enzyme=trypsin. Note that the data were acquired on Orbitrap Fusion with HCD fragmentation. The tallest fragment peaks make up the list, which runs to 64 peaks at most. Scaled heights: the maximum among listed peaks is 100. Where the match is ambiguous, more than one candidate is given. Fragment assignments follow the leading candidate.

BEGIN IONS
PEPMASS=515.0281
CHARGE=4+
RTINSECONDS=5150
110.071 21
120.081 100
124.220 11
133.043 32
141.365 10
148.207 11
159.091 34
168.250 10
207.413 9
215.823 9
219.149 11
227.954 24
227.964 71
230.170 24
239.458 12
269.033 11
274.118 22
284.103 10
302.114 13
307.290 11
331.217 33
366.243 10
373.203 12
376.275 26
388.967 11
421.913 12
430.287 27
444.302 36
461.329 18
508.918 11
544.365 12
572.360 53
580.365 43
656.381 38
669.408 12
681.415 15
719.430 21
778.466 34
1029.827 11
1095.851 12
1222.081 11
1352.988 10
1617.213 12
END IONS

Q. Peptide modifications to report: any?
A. Yes, the peptide bears a TMT 6/10/11-plex tag on the N-terminus, carbamidomethylation on C8 and a TMT 6/10/11-plex tag on K13.

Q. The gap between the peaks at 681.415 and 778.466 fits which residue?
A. The spacing of 97.051 matches proline (P), whose residue mass is 97.053.

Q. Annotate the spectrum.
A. y1 376.275 | y3 580.365 | y4 681.415 | y5 778.466 | b1 331.217 | b2 444.302 | b3 572.360 | b4 719.430 | a3 544.365 | internal DW-CO 274.118 | internal DW 302.114 | immonium F 120.081 | immonium C(cam) 133.043 | immonium W 159.091 | whole tag 230.170

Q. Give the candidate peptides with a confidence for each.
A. (+229.16)-TIQFVDWC(+57.02)PTGFK(+229.16)
Reliability: 99%

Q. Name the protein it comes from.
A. Tubulin alpha-3 chain (alphaTub84D, P06605), residues 340 to 352 (shared; other genes: 10).

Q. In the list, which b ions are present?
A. b1, b2, b3 and b4.